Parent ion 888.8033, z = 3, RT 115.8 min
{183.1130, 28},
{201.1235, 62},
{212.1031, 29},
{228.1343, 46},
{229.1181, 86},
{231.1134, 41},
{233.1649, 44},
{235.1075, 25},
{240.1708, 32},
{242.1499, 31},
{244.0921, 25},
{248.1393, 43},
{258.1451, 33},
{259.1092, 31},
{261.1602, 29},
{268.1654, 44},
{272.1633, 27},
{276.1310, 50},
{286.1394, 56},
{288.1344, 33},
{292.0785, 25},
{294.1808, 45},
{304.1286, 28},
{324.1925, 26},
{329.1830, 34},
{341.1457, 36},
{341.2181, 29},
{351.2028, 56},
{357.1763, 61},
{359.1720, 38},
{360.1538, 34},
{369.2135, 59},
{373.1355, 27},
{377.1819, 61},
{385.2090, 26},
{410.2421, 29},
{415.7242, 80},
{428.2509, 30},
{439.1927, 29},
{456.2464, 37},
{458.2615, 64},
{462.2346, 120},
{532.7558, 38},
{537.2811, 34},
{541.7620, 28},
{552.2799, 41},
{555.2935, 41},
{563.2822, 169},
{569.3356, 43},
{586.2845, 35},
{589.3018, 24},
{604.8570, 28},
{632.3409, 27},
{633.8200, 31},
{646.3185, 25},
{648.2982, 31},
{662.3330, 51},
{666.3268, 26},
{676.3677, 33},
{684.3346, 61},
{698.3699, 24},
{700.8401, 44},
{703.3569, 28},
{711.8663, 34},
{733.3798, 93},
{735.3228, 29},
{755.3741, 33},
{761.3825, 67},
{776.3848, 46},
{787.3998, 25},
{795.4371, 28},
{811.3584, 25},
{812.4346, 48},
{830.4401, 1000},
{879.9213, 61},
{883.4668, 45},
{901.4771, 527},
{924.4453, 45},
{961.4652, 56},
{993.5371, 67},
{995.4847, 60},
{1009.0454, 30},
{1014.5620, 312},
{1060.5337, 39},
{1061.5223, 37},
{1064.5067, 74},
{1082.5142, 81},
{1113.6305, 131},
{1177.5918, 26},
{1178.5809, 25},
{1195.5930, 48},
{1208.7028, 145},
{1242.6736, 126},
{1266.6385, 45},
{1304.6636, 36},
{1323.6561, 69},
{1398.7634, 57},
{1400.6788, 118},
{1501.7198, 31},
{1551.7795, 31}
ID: IFKNEEYASIAGVEVLAPGITWEK
P(correct): 99%
Modifications: none | Molecular formula: C124H190N28O37 | Calculated mass: 2663.3847 Da | Error: +1.3 ppm | Share of listed intensity explained: 69% | From protein: Saccharopine dehydrogenase [NAD(+), L-lysine-forming] (NEMVEDRAFT_v1g165768, A7S2W5)
Assigned peaks: 830.4401 y7, 901.4771 y8, 1014.5620 y9, 563.2822 y4, 1113.6305 y10, 1242.6736 y11, 462.2346 y3, 229.1181 internal VE, 1082.5142 b9, 415.7242 y7^2, 1064.5067 b9-H2O, 1323.6561 b12, 761.3825 b6, 201.1235 internal SI, 357.1763 internal AGVE, 684.3346 internal PGITWE, 995.4847 b8, 369.2135 internal PGIT, 1398.7634 y13, 286.1394 internal GVE, 662.3330 b12^2, 812.4346 y7-H2O, 1195.5930 b10, 228.1343 internal AGV, 776.3848 b14^2, 1266.6385 b11, 924.4453 b7, 883.4668 y8-H2O, 268.1654 internal PGI, 233.1649 a2, 555.2935 internal PGITW, 532.7558 b9-H2O^2, 711.8663 b13^2, 329.1830 internal SIAG, 288.1344 internal TW, 258.1451 y2-H2O, 676.3677 y5, 633.8200 b11^2, 1551.7795 b14, 242.1499 internal IAG, 341.2181 internal IAGV, 261.1602 b2, 183.1130 internal SI-H2O, 541.7620 b9^2, 703.3569 b13-NH3^2, 373.1355 internal NEE, 632.3409 b5, 1177.5918 b10-H2O, 385.2090 internal GVEV, 244.0921 internal NE, 1178.5809 b10-NH3, 235.1075 internal YA, 589.3018 b10-H2O^2

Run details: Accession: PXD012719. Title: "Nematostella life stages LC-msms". The biological source of the sample is Nematostella vectensis. Proteolysis: trypsin. The peptide ions were fragmented by HCD; the mass spectrometer was Q Exactive.